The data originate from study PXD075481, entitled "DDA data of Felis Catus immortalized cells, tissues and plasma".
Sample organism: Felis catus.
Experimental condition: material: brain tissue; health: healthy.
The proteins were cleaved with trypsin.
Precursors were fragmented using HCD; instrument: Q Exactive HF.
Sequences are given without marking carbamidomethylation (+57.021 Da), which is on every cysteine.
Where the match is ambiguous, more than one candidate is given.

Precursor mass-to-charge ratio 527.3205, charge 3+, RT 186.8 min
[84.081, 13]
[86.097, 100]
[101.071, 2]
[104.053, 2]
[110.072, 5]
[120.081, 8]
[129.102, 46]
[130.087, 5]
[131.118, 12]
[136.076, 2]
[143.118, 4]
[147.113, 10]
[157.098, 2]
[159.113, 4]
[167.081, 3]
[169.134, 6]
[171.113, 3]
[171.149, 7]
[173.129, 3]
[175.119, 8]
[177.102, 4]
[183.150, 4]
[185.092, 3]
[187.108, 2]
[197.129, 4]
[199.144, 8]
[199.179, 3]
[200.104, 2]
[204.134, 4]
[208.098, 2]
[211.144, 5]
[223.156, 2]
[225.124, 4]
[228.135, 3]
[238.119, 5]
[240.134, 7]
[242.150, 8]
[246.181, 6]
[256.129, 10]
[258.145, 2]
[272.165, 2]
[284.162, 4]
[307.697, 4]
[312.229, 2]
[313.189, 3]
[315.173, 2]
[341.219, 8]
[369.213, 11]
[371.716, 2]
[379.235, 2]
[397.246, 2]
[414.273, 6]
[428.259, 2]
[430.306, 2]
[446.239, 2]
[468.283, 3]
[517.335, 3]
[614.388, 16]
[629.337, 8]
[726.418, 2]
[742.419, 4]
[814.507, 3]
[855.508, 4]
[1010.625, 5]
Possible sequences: {"IQAEKPVSIPSAIVK": "99%"}
Chemical formula: C72H126N18O21 | Theoretical neutral mass: 1578.9345 Da | Mass error: +3.3 ppm | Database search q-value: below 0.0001 | Species: Felis catus | Precursor neutral mass: 1578.940 Da
What each peak is:
m/z 147.11: y1
m/z 246.18: y2
m/z 430.31: y4
m/z 517.34: y5
m/z 614.39: y6
m/z 307.70: y6++
m/z 814.51: y8
m/z 1010.63: y10
m/z 242.15: b2
m/z 313.19: b3
m/z 129.10: y1-H2O
m/z 130.09: y1-NH3
m/z 225.12: b2-NH3
m/z 238.12: internal-PSA-H2O
m/z 256.13: internal-PSA
m/z 284.16: internal-PVS
m/z 369.21: internal-IPSA
m/z 397.25: internal-PVSI
m/z 468.28: internal-PSAIV
m/z 84.08: imm K-NH3
m/z 86.10: imm L/I
m/z 101.07: imm Q